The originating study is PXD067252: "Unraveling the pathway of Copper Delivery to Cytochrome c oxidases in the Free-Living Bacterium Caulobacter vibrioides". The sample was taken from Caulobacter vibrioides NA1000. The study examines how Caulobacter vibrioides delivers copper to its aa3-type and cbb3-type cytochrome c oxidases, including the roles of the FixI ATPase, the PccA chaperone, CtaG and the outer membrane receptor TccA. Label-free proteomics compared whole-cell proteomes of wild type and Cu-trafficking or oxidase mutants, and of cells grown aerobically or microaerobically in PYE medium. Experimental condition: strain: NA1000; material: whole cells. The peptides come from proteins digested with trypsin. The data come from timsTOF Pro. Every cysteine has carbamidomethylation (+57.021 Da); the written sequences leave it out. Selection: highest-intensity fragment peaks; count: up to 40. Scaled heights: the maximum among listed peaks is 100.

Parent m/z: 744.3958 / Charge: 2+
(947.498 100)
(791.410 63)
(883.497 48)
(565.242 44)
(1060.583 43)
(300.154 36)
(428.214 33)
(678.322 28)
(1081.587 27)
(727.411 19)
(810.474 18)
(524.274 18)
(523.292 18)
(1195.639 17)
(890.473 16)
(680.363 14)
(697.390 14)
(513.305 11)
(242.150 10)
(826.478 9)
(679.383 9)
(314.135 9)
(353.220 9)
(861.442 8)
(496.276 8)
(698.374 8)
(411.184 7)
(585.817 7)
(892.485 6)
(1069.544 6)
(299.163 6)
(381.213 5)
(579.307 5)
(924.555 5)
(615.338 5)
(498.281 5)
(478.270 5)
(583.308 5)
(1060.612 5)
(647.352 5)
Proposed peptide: GELQLGVLIENM(ox)R
Confidence: secure, 99%
PTMs: oxidation on M12
Elemental formula: C63H110N18O21S
Theoretical neutral mass: 1486.7814 Da
Error: -2.9 ppm
Cleavages seen: 7 of 12
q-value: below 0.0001
Protein match: Large ribosomal subunit assembly factor BipA (bipA, A0A0H3C6J8)
Protein's organism: Caulobacter vibrioides
Neutral mass: 1486.777 Da
Order not shown by the fragments: G1-L3, E10-R13
Peak labels:
(947.498 100) "y8"
(791.410 63) "y6"
(883.497 48) "y8-64"
(565.242 44) "y4"
(1060.583 43) "y9"
(300.154 36) "b3"
(428.214 33) "b4"
(678.322 28) "y5"
(1081.587 27) "none"
(727.411 19) "y6-64"
(810.474 18) "b8"
(524.274 18) "b5-17"
(523.292 18) "b5-18"
(1195.639 17) "none"
(890.473 16) "y7"
(680.363 14) "b7-17"
(697.390 14) "b7"
(513.305 11) "none"
(242.150 10) "internal-LQ"
(826.478 9) "y7-64"
(679.383 9) "b7-18"
(314.135 9) "none"
(353.220 9) "none"
(861.442 8) "none"
(496.276 8) "none"
(698.374 8) "none"
(411.184 7) "b4-17"
(585.817 7) "y10-18^2"
(892.485 6) "none"
(1069.544 6) "none"
(299.163 6) "none"
(381.213 5) "none"
(579.307 5) "none"
(924.555 5) "none"
(615.338 5) "none"
(498.281 5) "none"
(478.270 5) "none"
(583.308 5) "none"
(1060.612 5) "none"
(647.352 5) "none"